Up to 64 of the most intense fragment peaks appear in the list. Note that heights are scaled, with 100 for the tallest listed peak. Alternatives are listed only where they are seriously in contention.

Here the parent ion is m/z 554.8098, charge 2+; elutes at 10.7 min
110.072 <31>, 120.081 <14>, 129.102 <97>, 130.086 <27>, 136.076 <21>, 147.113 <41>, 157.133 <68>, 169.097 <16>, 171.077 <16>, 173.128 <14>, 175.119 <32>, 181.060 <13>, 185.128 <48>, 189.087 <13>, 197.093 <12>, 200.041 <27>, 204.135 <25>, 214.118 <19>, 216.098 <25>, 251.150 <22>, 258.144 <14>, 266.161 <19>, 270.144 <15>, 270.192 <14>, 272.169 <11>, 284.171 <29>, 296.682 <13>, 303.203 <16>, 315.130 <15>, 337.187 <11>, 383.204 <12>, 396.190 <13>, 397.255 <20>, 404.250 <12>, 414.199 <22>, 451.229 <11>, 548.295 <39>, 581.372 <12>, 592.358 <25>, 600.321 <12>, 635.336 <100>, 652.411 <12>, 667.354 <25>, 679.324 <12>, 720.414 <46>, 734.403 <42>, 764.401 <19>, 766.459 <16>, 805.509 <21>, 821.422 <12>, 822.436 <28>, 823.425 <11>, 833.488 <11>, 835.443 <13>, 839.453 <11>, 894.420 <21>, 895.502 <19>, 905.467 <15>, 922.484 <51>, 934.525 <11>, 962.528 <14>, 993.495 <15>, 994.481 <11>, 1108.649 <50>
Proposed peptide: VNENAAIIHK 99%
Theoretical neutral mass: 1107.6037 Da | Mass error: +1.3 ppm | Intensity explained: 24% | Bond coverage: 7 of 9 | Protein's organism: Apis mellifera | Neutral mass: 1107.605 Da
Assigned peaks: 110.072 -> imm(H), 129.102 -> y1-H2O, 130.086 -> y1-NH3, 147.113 -> y1, 197.093 -> b2-NH3, 214.118 -> b2, 266.161 -> y2-H2O, 284.171 -> y2, 397.255 -> y3, 581.372 -> y5, 652.411 -> y6, 766.459 -> y7, 895.502 -> y8

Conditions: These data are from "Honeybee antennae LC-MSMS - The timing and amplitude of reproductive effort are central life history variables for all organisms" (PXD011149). organism=Apis mellifera. Digestion was done with trypsin. The spectra were recorded on Q Exactive.